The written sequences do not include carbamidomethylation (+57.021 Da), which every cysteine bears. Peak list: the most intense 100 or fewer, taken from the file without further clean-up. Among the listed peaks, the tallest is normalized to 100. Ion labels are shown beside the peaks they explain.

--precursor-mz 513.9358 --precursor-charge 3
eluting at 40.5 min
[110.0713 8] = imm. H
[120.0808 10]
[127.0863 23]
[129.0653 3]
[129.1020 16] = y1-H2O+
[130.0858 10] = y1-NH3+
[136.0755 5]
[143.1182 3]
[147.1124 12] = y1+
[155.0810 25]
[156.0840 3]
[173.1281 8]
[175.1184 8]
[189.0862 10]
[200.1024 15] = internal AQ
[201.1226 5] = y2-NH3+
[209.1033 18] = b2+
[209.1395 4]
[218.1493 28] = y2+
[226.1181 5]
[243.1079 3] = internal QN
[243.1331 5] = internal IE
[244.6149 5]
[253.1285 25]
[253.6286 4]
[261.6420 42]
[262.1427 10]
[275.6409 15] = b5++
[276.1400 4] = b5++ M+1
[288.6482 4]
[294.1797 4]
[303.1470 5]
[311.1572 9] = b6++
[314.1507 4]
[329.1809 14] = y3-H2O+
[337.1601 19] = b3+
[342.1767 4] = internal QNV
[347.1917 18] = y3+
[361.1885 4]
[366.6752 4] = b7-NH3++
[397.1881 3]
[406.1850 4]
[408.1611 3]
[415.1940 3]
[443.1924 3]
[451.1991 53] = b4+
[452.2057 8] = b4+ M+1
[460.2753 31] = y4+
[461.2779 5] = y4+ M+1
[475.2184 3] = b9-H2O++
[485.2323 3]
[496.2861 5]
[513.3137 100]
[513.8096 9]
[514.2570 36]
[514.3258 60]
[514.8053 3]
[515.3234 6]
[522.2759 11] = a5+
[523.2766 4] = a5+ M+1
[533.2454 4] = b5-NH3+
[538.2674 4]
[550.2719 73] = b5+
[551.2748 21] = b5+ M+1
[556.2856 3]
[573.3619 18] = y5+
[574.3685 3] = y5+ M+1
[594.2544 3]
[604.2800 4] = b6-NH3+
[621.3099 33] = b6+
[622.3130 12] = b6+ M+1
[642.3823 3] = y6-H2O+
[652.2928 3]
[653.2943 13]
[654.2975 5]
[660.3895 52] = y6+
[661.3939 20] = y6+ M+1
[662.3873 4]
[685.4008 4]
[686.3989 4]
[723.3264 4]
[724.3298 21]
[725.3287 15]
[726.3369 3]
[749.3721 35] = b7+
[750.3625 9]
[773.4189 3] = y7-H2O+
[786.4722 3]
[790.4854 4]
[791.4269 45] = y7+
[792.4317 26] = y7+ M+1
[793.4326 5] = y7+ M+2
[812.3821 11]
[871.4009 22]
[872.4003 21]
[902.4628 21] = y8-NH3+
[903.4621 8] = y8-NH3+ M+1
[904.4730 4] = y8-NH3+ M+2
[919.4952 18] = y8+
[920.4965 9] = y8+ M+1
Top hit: AHQNVAQMSLIEAK
Assignment confidence: 99%
Modified residues: none | Monoisotopic mass: 1538.7875 Da | Backbone bonds with an ion: 12 of 13 | Species: Homo sapiens

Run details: Origin (species): Homo sapiens. Fragmentation mode: HCD.